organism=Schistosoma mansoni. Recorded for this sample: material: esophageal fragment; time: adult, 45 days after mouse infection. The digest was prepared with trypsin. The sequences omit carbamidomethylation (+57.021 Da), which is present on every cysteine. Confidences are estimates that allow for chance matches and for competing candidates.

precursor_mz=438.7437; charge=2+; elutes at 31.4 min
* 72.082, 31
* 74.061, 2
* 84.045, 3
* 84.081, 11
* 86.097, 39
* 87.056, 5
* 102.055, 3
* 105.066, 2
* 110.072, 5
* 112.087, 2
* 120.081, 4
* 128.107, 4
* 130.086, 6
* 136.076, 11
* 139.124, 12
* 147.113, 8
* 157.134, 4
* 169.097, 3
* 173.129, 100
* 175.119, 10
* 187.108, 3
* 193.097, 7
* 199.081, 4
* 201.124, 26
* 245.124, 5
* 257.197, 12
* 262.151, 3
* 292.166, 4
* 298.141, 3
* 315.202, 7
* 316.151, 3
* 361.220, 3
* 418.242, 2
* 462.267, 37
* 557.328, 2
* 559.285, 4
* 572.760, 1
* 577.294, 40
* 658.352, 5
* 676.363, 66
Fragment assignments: imm(V) 72.082 | imm(T) 74.061 | imm(L/I) 86.097 | imm(R-NH3) 112.087 | internal VS-H2O 169.097 | a(2) 173.129 | y(1) 175.119 | internal VS 187.108 | b(2) 201.124 | y(2)-NH3 245.124 | y(2) 262.151 | internal VDT-H2O 298.141 | internal VDT 316.151 | y(3) 361.220 | y(4) 462.267 | y(5)-H2O 559.285 | y(5) 577.294 | y(6)-H2O 658.352 | y(6) 676.363
Peptide call: SIVDTVSR (prob. 0.99)
Mods: none; Formula: C36H65N11O14; Theoretical neutral mass: 875.4712 Da; Intensity explained: 77%; Cleavages seen: 6 of 7; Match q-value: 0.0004